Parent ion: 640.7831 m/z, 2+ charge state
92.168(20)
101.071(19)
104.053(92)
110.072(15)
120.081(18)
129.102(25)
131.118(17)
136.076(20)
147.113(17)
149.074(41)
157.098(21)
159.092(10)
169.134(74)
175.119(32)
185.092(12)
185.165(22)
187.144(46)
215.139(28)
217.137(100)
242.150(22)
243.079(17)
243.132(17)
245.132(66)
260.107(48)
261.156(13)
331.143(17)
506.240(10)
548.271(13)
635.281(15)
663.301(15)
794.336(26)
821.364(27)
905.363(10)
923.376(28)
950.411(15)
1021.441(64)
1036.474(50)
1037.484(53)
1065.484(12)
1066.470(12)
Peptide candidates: {"MQAEWEEMAR": "90%"}
Elemental formula: C53H81N15O18S2; Calculated mass: 1279.5325 Da; Mass error: +14.9 ppm; Explained intensity: 31%; Organism: Mus musculus; Neutral mass: 1279.552 Da; Order not fixed by the main ion series: M1-Q2, E7-A9
Annotation:
92.168(20) (n/a)
101.071(19) (imm(Q))
104.053(92) (imm(M))
110.072(15) (n/a)
120.081(18) (n/a)
129.102(25) (n/a)
131.118(17) (n/a)
136.076(20) (n/a)
147.113(17) (n/a)
149.074(41) (n/a)
157.098(21) (n/a)
159.092(10) (imm(W))
169.134(74) (n/a)
175.119(32) (y1)
185.092(12) (n/a)
185.165(22) (n/a)
187.144(46) (n/a)
215.139(28) (n/a)
217.137(100) (n/a)
242.150(22) (n/a)
243.079(17) (b2-NH3)
243.132(17) (n/a)
245.132(66) (n/a)
260.107(48) (b2)
261.156(13) (n/a)
331.143(17) (b3)
506.240(10) (y4)
548.271(13) (n/a)
635.281(15) (y5)
663.301(15) (n/a)
794.336(26) (n/a)
821.364(27) (y6)
905.363(10) (n/a)
923.376(28) (n/a)
950.411(15) (y7)
1021.441(64) (y8)
1036.474(50) (n/a)
1037.484(53) (n/a)
1065.484(12) (n/a)
1066.470(12) (n/a)

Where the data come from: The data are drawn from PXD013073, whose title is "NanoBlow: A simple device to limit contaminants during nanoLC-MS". This one is from Mus musculus. The sample: material: brain tryptic digest; dose: 100 ng peptide injected. Peptides were produced with trypsin as the protease. Instrument: Q Exactive; fragmentation: HCD.